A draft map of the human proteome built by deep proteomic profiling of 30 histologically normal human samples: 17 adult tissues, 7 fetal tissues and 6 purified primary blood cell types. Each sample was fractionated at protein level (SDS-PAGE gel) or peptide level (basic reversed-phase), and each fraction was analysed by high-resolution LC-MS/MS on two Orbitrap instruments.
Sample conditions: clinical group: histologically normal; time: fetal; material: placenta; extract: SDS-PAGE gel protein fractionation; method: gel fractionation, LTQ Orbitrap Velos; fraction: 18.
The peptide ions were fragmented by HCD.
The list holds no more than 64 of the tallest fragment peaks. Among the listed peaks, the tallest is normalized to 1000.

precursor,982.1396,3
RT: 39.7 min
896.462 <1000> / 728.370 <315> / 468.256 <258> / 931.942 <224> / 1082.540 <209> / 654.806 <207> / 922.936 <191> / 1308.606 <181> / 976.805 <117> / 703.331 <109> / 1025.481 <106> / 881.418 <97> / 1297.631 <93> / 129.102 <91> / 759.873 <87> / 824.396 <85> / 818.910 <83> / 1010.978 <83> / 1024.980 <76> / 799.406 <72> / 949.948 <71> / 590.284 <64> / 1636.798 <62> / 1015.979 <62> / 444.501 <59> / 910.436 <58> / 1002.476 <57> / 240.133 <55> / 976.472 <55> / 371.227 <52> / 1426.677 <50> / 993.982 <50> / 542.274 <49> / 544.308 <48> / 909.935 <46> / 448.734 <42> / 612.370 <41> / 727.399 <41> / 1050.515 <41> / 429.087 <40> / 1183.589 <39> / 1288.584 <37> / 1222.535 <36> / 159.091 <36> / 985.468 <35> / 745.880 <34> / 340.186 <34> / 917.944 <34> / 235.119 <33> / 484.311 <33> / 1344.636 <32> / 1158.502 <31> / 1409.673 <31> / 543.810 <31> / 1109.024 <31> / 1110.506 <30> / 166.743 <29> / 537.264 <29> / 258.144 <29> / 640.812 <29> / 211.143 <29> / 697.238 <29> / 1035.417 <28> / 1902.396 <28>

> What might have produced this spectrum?
KEIIQN[Deamidated]GHEEEPLENTWPAPYPHSK, probability 99%

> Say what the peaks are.
896.462 is y8 | 728.370 is y6 | 468.256 is y4 | 931.942 is b16²⁺ | 1082.540 is y9 | 654.806 is b11²⁺ | 922.936 is b16-H2O²⁺ | 1308.606 is b11 | 976.805 is parent-NH3³⁺ isotope | 703.331 is b12²⁺ | 1025.481 is b17²⁺ isotope | 881.418 is b15²⁺ | 1297.631 is y11 | 129.102 is y1-H2O | 759.873 is b13²⁺ | 824.396 is b14²⁺ | 818.910 is y14²⁺ | 1024.980 is b17²⁺ | 799.406 is y7 | 590.284 is b10²⁺ | 1636.798 is y14 | 1015.979 is b17-H2O²⁺ | 240.133 is b2-H2O | 976.472 is parent-NH3³⁺ | 371.227 is b3 | 1426.677 is y12 | 448.734 is y8²⁺ | 612.370 is b5 | 727.399 is b6 | 1050.515 is b9 | 1183.589 is y10 | 1222.535 is y21-NH3²⁺ | 159.091 is immonium W | 340.186 is EPL internal | 235.119 is PH internal | 484.311 is b4 | 1158.502 is y20-NH3²⁺ | 1109.024 is b19²⁺ | 258.144 is b2 | 640.812 is y11-NH3²⁺ | 211.143 is PL internal

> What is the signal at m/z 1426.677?
m/z 1426.677 = y12; the last 12 residues (ENTWPAPYPHSK), charge 1+.

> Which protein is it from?
3 beta-hydroxysteroid dehydrogenase/Delta 5-->4-isomerase type 1 (HSD3B1, P14060), residues 135 to 159.